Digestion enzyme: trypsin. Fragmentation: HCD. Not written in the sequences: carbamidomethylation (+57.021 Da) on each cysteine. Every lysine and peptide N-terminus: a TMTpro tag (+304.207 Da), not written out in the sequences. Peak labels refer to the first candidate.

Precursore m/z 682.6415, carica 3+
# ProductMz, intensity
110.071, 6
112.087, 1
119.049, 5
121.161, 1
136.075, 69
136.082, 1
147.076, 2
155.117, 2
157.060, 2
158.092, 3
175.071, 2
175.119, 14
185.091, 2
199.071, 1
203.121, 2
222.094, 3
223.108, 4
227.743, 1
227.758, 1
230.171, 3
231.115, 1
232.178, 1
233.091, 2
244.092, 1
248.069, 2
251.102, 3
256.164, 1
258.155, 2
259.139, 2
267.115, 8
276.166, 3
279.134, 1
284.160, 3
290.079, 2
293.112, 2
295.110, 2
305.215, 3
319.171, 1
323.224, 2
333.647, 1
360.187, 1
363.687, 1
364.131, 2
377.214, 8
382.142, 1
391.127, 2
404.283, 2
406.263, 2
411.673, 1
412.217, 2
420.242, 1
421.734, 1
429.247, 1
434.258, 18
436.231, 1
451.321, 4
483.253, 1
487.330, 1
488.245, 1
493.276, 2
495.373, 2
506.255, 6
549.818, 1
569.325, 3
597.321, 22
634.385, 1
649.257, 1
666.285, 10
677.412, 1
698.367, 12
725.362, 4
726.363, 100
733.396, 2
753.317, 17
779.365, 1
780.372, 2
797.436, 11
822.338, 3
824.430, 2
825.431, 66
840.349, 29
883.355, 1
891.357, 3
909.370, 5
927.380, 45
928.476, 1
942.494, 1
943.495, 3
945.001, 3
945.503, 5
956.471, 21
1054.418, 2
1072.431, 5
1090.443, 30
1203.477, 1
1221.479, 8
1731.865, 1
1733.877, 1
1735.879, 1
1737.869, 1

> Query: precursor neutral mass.
It comes to 2044.903 Da, via (m/z − 1.00728) × 3.

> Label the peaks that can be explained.
y1 +R 175.119; y2 +T 276.166; y3 +T 377.214; y4 +E 506.255; y5 +C 666.285; y5²⁺ 333.647; y6 +S 753.317; y7 +S 840.349; y8 +S 927.380; y9 +Y 1090.443; y10 +M 1221.479; b1 +E 434.258; b2 +Y 597.321; b3 +E 726.363; b4 +V 825.431; b5 +M 956.471; y1-NH3 158.092; y2-H2O 258.155; y2-NH3 259.139; y3-NH3 360.187; y4-H2O 488.245; y5-NH3 649.257; y7-H2O 822.338; y7-H2O²⁺ 411.673; y8-H2O 909.370; y9-H2O 1072.431; y10-H2O 1203.477; a1 406.263; a2 569.325; a3 698.367; a4 797.436; a5 928.476; int SS-CO 147.076; int SS-H2O 157.060; int SS 175.071; int VM-CO 203.121; int YS-CO 223.108; int VM 231.115; int YS-H2O 233.091; int SC 248.069; int YS 251.102; int MY-CO 267.115; int CE 290.079; int YE 293.112; int MY 295.110; int MYS-H2O 364.131; int MYS 382.142; int CET 391.127; imm R-NH3 112.087; imm Y 136.075; cleaved tag 305.215

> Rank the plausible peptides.
EYEVMYSSSCETTR - confident

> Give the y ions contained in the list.
y1, y2, y3, y4, y5, y6, y7, y8, y9 and y10.

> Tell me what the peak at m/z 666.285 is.
At m/z 666.285 the ion is y5, which denotes the last 5 residues (CETTR), charge 1+.